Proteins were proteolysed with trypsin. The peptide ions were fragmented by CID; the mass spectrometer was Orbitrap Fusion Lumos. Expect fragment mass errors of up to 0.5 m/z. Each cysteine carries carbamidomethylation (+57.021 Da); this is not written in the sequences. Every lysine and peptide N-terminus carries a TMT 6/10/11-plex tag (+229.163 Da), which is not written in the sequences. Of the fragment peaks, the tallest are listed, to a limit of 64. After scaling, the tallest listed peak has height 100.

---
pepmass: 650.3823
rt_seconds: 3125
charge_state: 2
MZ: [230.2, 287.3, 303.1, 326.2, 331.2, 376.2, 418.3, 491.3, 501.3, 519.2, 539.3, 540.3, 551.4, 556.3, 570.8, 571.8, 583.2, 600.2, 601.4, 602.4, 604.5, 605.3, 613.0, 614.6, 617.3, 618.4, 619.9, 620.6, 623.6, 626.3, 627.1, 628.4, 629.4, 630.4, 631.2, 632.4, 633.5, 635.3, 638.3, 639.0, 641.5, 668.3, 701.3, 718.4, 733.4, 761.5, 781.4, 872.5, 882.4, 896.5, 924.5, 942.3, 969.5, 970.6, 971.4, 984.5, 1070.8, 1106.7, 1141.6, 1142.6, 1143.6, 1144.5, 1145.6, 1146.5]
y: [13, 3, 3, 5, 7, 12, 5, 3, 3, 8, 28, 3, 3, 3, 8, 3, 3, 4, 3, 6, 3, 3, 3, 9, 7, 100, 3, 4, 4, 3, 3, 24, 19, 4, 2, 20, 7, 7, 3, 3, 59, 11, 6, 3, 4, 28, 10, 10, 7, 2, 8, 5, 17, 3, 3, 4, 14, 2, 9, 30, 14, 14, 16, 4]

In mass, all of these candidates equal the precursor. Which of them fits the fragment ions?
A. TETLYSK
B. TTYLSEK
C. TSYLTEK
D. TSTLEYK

D

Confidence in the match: 0.99
Fragment ions:
prec-H2O²⁺	641.5
y(2)	539.3
b(5)	761.5
b(4)	632.4
y(6)	969.5
y(1)	376.2
y(3)	668.3
y(4)	781.4
b(3)	519.2
b(6)	924.5
y(5)	882.4
b(1)	331.2
b(4) isotope	633.5
b(2)	418.3
a(5)	733.4
a(1)	303.1
b(3)-H2O	501.3
a(3)	491.3
y(2) isotope	540.3
y(6) isotope	970.6